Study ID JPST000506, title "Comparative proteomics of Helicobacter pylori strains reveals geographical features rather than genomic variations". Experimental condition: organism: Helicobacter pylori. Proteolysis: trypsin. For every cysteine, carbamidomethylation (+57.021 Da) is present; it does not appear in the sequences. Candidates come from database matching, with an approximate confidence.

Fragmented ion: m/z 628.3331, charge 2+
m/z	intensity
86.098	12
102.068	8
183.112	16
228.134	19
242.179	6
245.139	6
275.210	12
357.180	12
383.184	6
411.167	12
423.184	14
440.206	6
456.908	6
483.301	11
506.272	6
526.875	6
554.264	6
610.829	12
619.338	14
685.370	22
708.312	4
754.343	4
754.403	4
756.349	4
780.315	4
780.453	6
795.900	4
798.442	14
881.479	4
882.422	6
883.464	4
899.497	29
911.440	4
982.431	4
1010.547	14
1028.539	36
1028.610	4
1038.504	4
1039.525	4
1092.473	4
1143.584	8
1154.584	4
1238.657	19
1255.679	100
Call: LNETLSDHAKK - near certain, 99%
Elemental formula: C53H90N16O19; Explained intensity: 44%; Bond coverage: 6 of 10; Neutral mass: 1254.652 Da; Residues whose order the peaks leave open: L1-N2, S6-D7, H8-A9
Peaks accounted for: 1028.539 y9; 899.497 y8; 685.370 y6; 228.134 b2; 798.442 y7; 619.338 precursor-H2O^2; 1010.547 y9-H2O; 275.210 y2; 411.167 int(SDHA); 86.098 imm(L/I); 357.180 b3; 483.301 y4; 440.206 b4-H2O; 756.349 b7-NH3; 881.479 y8-H2O